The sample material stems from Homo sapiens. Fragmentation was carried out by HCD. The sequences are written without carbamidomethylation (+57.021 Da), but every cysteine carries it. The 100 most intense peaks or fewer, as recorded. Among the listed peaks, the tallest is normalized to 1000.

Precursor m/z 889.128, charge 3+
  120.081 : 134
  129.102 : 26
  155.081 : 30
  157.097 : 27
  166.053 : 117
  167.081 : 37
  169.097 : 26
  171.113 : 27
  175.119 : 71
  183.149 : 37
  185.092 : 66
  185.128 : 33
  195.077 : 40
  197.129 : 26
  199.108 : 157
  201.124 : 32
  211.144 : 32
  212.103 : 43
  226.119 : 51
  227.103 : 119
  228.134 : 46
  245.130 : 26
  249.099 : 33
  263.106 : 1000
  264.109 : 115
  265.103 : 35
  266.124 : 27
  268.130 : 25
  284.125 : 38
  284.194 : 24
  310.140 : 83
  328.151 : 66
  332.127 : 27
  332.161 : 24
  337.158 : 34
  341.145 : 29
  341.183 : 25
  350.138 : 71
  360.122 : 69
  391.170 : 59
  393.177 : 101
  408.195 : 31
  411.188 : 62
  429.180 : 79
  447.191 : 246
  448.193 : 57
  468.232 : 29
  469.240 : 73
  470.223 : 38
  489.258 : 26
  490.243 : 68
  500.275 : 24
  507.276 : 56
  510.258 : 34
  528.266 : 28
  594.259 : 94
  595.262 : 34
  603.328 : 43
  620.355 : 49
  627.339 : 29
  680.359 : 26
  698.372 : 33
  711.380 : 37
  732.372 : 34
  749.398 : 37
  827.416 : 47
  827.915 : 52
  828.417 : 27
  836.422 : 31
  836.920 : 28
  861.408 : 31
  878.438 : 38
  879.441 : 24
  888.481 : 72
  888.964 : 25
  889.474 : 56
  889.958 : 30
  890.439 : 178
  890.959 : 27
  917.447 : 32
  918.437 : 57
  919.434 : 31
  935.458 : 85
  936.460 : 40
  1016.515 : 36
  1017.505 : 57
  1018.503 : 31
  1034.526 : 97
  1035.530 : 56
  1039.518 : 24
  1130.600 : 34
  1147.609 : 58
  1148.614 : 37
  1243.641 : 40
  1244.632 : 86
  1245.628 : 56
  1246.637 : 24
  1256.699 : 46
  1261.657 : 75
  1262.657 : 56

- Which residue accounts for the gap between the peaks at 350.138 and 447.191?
  Spacing 97.053 -> proline (P), residue mass 97.053.

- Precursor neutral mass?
  That works out to 2664.362 Da: (m/z − 1.00728) × 3.

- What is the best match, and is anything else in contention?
  QHAAVLEEGVLNPETTVVAIFPSPM(+15.99) 99%

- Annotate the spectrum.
  120.081	immonium F
129.102	int GV-CO
157.097	int GV
166.053	y(1)
167.081	int PS-H2O
171.113	int AV
185.092	int PS
185.128	int AI
199.108	y(2)-CH4SO
201.124	int TV
212.103	int NP
227.103	int PE
228.134	int LN
245.130	b(5)-H2O 2+
249.099	b(2)-NH3
263.106	y(2)
264.109	y(2) M+1
266.124	b(2)
310.140	int PET-H2O
328.151	int PET
332.127	y(3)-H2O
332.161	int FPS
337.158	b(3)
341.145	int NPE
350.138	y(3)
391.170	b(4)-NH3
408.195	b(4)
429.180	y(4)-H2O
447.191	y(4)
448.193	y(4) M+1
468.232	b(9) 2+
489.258	b(5)-H2O
490.243	b(5)-NH3
528.266	int PETTV
594.259	y(5)
595.262	y(5) M+1
603.328	b(6)-NH3
620.355	b(6)
627.339	int PETTVV
732.372	b(7)-NH3
749.398	b(7)
836.422	b(16)-H2O 2+
836.920	b(16)-H2O 2+ M+1
861.408	b(8)-NH3
878.438	b(8)
879.441	b(8) M+1
917.447	b(9)-H2O
918.437	b(9)-NH3
919.434	b(9)-NH3 M+1
935.458	b(9)
936.460	b(9) M+1
1016.515	b(10)-H2O
1017.505	b(10)-NH3
1018.503	b(10)-NH3 M+1
1034.526	b(10)
1035.530	b(10) M+1
1147.609	b(11)
1148.614	b(11) M+1
1243.641	b(12)-H2O
1244.632	b(12)-NH3
1245.628	b(12)-NH3 M+1
1246.637	b(12)-NH3 M+2
1261.657	b(12)
1262.657	b(12) M+1

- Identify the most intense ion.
  The peak at m/z 263.106 comes from y(2), that is, the last 2 residues (PM), charge 1+.